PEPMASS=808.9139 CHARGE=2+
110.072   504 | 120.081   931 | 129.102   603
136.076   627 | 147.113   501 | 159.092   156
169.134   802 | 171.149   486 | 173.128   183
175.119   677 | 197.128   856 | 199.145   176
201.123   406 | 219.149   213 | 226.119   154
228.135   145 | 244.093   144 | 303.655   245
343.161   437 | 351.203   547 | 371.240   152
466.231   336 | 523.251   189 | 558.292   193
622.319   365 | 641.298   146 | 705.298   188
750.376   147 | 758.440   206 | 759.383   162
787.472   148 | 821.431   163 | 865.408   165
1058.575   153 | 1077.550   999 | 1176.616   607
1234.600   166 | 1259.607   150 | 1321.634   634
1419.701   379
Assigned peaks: 147.113 is y1, 558.292 is y4, 1234.600 is y10, 1321.634 is y11, 759.383 is y13++, 197.128 is b2, 129.102 is y1-H2O, 750.376 is y13-H2O++, 169.134 is a2, 120.081 is F immonium, 136.076 is Y immonium
Peptide: VPVSFEDVSVYFTK (prob. 0.90)
PTMs: none | Elemental formula: C77H113N15O23 | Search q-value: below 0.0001 | Protein match: Zinc finger protein 92 homolog (ZFP92, A6NM28) | Location: 12-25 | Taxon: Homo sapiens | Measured neutral mass: 1615.813 Da

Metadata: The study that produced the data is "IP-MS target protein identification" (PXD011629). Recorded for this sample: material: SDS-PAGE gel band of immunoprecipitate; treatment: immunoprecipitation with monoclonal antibody; extract: antibody pull-down, in-gel digest. The peptides result from digestion with trypsin. MS2 fragmentation method: HCD.